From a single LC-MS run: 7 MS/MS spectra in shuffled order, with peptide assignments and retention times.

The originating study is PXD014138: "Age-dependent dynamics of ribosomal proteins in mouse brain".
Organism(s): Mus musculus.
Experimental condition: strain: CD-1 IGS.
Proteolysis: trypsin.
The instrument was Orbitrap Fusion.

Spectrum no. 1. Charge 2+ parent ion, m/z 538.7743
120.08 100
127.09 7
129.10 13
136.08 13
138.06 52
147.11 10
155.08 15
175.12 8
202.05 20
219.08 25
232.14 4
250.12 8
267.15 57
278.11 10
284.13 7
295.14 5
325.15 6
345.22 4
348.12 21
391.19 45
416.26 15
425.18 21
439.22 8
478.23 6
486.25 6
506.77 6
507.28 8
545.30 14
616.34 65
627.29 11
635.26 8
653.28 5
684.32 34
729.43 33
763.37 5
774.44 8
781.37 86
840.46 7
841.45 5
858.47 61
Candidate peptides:
#1 AM[+15.9949]EIAEALGR (confidence 0.99)
Ions assigned:
120.08 100 unassigned
127.09 7 unassigned
129.10 13 unassigned
136.08 13 unassigned
138.06 52 unassigned
147.11 10 unassigned
155.08 15 b2-CH4SO
175.12 8 y1
202.05 20 unassigned
219.08 25 b2
232.14 4 y2
250.12 8 unassigned
267.15 57 unassigned
278.11 10 unassigned
284.13 7 unassigned
295.14 5 unassigned
325.15 6 unassigned
345.22 4 y3
348.12 21 b3
391.19 45 unassigned
416.26 15 y4
425.18 21 unassigned
439.22 8 unassigned
478.23 6 unassigned
486.25 6 unassigned
506.77 6 prec-CH4SO²⁺
507.28 8 unassigned
545.30 14 y5
616.34 65 y6
627.29 11 unassigned
635.26 8 unassigned
653.28 5 unassigned
684.32 34 unassigned
729.43 33 y7
763.37 5 unassigned
774.44 8 unassigned
781.37 86 unassigned
840.46 7 y8-H2O
841.45 5 unassigned
858.47 61 y8
Likely co-fragmented peptide: FFPGSTYEK (2+), giving 147.11: y1; 295.14: b2; 439.22: y3; 627.29: y5; 684.32: y6; 781.37: y7
Elution time: 48.0 minutes

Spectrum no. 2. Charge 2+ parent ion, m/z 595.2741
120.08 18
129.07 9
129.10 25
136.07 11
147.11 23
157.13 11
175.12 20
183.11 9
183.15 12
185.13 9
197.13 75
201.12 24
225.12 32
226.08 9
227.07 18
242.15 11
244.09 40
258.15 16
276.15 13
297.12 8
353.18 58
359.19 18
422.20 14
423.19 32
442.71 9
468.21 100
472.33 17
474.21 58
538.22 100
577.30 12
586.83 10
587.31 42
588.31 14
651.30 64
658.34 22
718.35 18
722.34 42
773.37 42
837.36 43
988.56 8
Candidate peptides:
#1 [-17.0265]-QIQDAIDM[+15.9949]EK (confidence 0.99)
Ions assigned:
120.08 18 unassigned
129.07 9 unassigned
129.10 25 y1-H2O
136.07 11 unassigned
147.11 23 y1
157.13 11 AI-CO internal
175.12 20 unassigned
183.11 9 unassigned
183.15 12 unassigned
185.13 9 AI internal
197.13 75 a2
201.12 24 unassigned
225.12 32 b2
226.08 9 unassigned
227.07 18 unassigned
242.15 11 IQ internal
244.09 40 QD internal
258.15 16 y2-H2O
276.15 13 y2
297.12 8 unassigned
353.18 58 b3
359.19 18 y3-CH4SO
422.20 14 unassigned
423.19 32 y3
442.71 9 unassigned
468.21 100 b4
472.33 17 unassigned
474.21 58 y8-H2O²⁺
538.22 100 y4
577.30 12 unassigned
586.83 10 unassigned
587.31 42 unassigned
588.31 14 unassigned
651.30 64 y5
658.34 22 y6-CH4SO
718.35 18 unassigned
722.34 42 y6
773.37 42 y7-CH4SO
837.36 43 y7
988.56 8 unassigned
Elution time: 56.3 minutes

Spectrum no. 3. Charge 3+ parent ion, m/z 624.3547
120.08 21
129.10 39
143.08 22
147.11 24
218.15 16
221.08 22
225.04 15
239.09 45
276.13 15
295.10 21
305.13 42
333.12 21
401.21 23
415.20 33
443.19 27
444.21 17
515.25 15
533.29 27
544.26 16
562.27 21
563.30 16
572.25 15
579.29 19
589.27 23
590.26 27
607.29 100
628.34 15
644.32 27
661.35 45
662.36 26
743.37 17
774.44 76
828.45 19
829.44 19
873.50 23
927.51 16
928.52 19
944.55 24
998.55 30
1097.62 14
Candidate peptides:
#1 AAVDTKLEVAVLQDSIAK (confidence 0.99)
Ions assigned:
120.08 21 unassigned
129.10 39 y1-H2O
143.08 22 b2
147.11 24 y1
218.15 16 y2
221.08 22 unassigned
225.04 15 unassigned
239.09 45 unassigned
276.13 15 unassigned
295.10 21 unassigned
305.13 42 unassigned
333.12 21 unassigned
401.21 23 unassigned
415.20 33 unassigned
443.19 27 unassigned
444.21 17 unassigned
515.25 15 unassigned
533.29 27 y5
544.26 16 unassigned
562.27 21 unassigned
563.30 16 unassigned
572.25 15 unassigned
579.29 19 unassigned
589.27 23 unassigned
590.26 27 unassigned
607.29 100 unassigned
628.34 15 unassigned
644.32 27 y6-NH3
661.35 45 y6
662.36 26 unassigned
743.37 17 unassigned
774.44 76 y7
828.45 19 b8
829.44 19 unassigned
873.50 23 y8
927.51 16 b9
928.52 19 b9 13C
944.55 24 y9
998.55 30 b10
1097.62 14 b11
Elution time: 63.9 minutes

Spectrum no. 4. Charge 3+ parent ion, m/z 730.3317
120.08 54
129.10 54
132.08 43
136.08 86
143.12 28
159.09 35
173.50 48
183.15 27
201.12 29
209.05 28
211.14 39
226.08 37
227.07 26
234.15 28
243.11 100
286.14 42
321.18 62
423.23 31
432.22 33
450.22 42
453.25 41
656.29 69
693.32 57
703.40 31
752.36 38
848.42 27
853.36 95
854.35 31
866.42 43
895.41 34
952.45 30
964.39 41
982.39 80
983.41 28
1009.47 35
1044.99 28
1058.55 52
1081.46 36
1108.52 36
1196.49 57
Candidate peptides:
#1 NQPLPDSIQDVEC[+57.0215]GWESSK (confidence 0.99)
Ions assigned:
120.08 54 unassigned
129.10 54 y1-H2O
132.08 43 unassigned
136.08 86 unassigned
143.12 28 unassigned
159.09 35 W immonium
173.50 48 unassigned
183.15 27 PL-CO internal
201.12 29 SI internal
209.05 28 unassigned
211.14 39 PL internal
226.08 37 b2-NH3
227.07 26 unassigned
234.15 28 y2
243.11 100 b2
286.14 42 unassigned
321.18 62 y3
423.23 31 PLPD internal
432.22 33 y4-H2O
450.22 42 y4
453.25 41 b4
656.29 69 PDSIQD internal
693.32 57 y6
703.40 31 unassigned
752.36 38 b7
848.42 27 b8-NH3
853.36 95 y7
854.35 31 unassigned
866.42 43 unassigned
895.41 34 unassigned
952.45 30 unassigned
964.39 41 y8-H2O
982.39 80 y8
983.41 28 unassigned
1009.47 35 unassigned
1044.99 28 unassigned
1058.55 52 unassigned
1081.46 36 y9
1108.52 36 b10
1196.49 57 y10
Elution time: 66.9 minutes

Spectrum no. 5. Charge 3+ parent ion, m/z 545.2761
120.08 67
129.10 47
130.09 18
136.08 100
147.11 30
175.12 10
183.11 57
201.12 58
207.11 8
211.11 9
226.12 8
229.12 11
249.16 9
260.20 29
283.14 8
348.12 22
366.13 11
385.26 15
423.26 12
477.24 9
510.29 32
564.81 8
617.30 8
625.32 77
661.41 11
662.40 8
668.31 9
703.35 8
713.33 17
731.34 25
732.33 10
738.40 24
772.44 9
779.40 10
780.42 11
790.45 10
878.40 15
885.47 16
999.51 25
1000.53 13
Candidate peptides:
#1 EVYDKNFLDSYIK (confidence 0.99)
Ions assigned:
120.08 67 F immonium
129.10 47 y1-H2O
130.09 18 y1-NH3
136.08 100 Y immonium
147.11 30 y1
175.12 10 unassigned
183.11 57 unassigned
201.12 58 a2
207.11 8 unassigned
211.11 9 b2-H2O
226.12 8 unassigned
229.12 11 b2
249.16 9 unassigned
260.20 29 y2
283.14 8 unassigned
348.12 22 DSY-H2O internal
366.13 11 DSY internal
385.26 15 unassigned
423.26 12 y3
477.24 9 unassigned
510.29 32 y4
564.81 8 unassigned
617.30 8 unassigned
625.32 77 y5
661.41 11 unassigned
662.40 8 unassigned
668.31 9 unassigned
703.35 8 y11²⁺
713.33 17 unassigned
731.34 25 b6-H2O
732.33 10 unassigned
738.40 24 y6
772.44 9 unassigned
779.40 10 unassigned
780.42 11 unassigned
790.45 10 unassigned
878.40 15 b7-H2O
885.47 16 y7
999.51 25 y8
1000.53 13 unassigned
Elution time: 62.0 minutes

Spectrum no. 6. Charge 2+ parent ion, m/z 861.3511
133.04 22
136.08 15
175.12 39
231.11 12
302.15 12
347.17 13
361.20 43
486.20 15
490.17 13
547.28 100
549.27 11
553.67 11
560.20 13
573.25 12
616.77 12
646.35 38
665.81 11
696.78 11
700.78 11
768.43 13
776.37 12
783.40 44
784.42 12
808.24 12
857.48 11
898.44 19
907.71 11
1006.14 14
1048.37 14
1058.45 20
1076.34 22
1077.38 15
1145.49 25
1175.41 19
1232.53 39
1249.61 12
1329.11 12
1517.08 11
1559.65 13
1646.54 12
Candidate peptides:
#1 [-17.0265]-QFAC[+57.0215]SSC[+57.0215]DHVWWR (confidence 0.99)
Ions assigned:
133.04 22 C(cam) immonium
136.08 15 unassigned
175.12 39 y1
231.11 12 a2
302.15 12 a3
347.17 13 unassigned
361.20 43 y2
486.20 15 unassigned
490.17 13 b4
547.28 100 y3
549.27 11 unassigned
553.67 11 unassigned
560.20 13 unassigned
573.25 12 y8²⁺
616.77 12 y9²⁺
646.35 38 y4
665.81 11 unassigned
696.78 11 y10²⁺
700.78 11 unassigned
768.43 13 unassigned
776.37 12 unassigned
783.40 44 y5
784.42 12 unassigned
808.24 12 unassigned
857.48 11 unassigned
898.44 19 y6
907.71 11 unassigned
1006.14 14 unassigned
1048.37 14 unassigned
1058.45 20 y7
1076.34 22 b9
1077.38 15 unassigned
1145.49 25 y8
1175.41 19 b10
1232.53 39 y9
1249.61 12 unassigned
1329.11 12 unassigned
1517.08 11 unassigned
1559.65 13 unassigned
1646.54 12 unassigned
Elution time: 67.8 minutes

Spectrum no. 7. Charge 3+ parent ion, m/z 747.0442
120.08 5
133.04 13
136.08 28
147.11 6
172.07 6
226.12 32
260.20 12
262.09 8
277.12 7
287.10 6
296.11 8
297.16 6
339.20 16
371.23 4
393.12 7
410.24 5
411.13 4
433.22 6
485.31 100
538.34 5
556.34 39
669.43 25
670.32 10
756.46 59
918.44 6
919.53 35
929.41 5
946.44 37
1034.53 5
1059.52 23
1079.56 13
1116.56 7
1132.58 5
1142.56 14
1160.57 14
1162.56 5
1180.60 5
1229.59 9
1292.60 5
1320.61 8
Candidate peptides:
#1 GNDQVRFELTC[+57.0215]YSLAPQIK (confidence 0.99)
Ions assigned:
120.08 5 F immonium
133.04 13 C(cam) immonium
136.08 28 Y immonium
147.11 6 y1
172.07 6 b2
226.12 32 PQ internal
260.20 12 y2
262.09 8 TC[+57.0215] internal
277.12 7 FE internal
287.10 6 b3
296.11 8 unassigned
297.16 6 APQ internal
339.20 16 PQI internal
371.23 4 y3-NH3
393.12 7 C[+57.0215]YS-H2O internal
410.24 5 LAPQ internal
411.13 4 C[+57.0215]YS internal
433.22 6 RFE internal
485.31 100 y4
538.34 5 unassigned
556.34 39 y5
669.43 25 y6
670.32 10 b6
756.46 59 y7
918.44 6 a8
919.53 35 y8
929.41 5 b8-NH3
946.44 37 b8
1034.53 5 y17²⁺
1059.52 23 b9
1079.56 13 y9
1116.56 7 unassigned
1132.58 5 a10
1142.56 14 b10-H2O
1160.57 14 b10
1162.56 5 unassigned
1180.60 5 y10
1229.59 9 unassigned
1292.60 5 a11
1320.61 8 b11
Elution time: 65.5 minutes